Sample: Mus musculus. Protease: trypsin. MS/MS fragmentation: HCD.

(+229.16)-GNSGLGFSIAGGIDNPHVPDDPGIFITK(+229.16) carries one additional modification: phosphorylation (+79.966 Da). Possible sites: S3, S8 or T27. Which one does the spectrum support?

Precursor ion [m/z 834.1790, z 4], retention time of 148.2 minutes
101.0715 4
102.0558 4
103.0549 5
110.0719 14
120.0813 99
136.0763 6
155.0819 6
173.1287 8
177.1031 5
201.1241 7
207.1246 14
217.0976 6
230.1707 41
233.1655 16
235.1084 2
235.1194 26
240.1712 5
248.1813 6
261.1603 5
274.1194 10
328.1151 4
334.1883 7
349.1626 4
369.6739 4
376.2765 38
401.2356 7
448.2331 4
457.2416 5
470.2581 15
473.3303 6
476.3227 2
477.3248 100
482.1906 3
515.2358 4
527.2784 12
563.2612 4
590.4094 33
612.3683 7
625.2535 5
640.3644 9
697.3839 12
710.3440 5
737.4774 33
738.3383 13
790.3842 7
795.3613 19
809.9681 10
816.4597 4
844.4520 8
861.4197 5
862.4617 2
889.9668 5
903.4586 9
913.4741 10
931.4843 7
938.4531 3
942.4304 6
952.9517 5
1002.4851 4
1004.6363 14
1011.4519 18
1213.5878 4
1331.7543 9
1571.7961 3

Judged by b5 at 738.3383, b6 at 795.3613 and b7 at 942.4304, the fit is to S3 and not to S8. Placement on S3 fits y2 at 477.3248, y3 at 590.4094 and y4 at 737.4774; placement on T27 does not. The location is S3: (+229.16)-GNS(+79.97)GLGFSIAGGIDNPHVPDDPGIFITK(+229.16).

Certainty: firm, 99%
Annotated peaks:
- immonium H, 110.0719
- immonium F, 120.0813
- int. PG, 155.0819
- int. SI-CO, 173.1287
- int. SI, 201.1241
- int. PH-CO, 207.1246
- int. FS-H2O, 217.0976
- tag ion, 230.1707
- int. IF-CO, 233.1655
- int. FS, 235.1084
- int. PH, 235.1194
- int. IF, 261.1603
- int. PDD, 328.1151
- int. PHV, 334.1883
- int. NPH, 349.1626
- y1, 376.2765
- b2, 401.2356
- int. NPHV, 448.2331
- b3-H3PO4, 470.2581
- y2, 477.3248
- int. PDDPG, 482.1906
- b4-H3PO4, 527.2784
- y3, 590.4094
- b4, 625.2535
- b5-H3PO4, 640.3644
- b6-H3PO4, 697.3839
- a5, 710.3440
- y4, 737.4774
- b5, 738.3383
- b6, 795.3613
- b7-H3PO4, 844.4520
- b17-H3PO4^2+, 903.4586
- b8-H3PO4, 931.4843
- b7, 942.4304
- y7, 1004.6363
- b8-H2O, 1011.4519
- b10, 1213.5878
- y10, 1331.7543
- b15-H3PO4, 1571.7961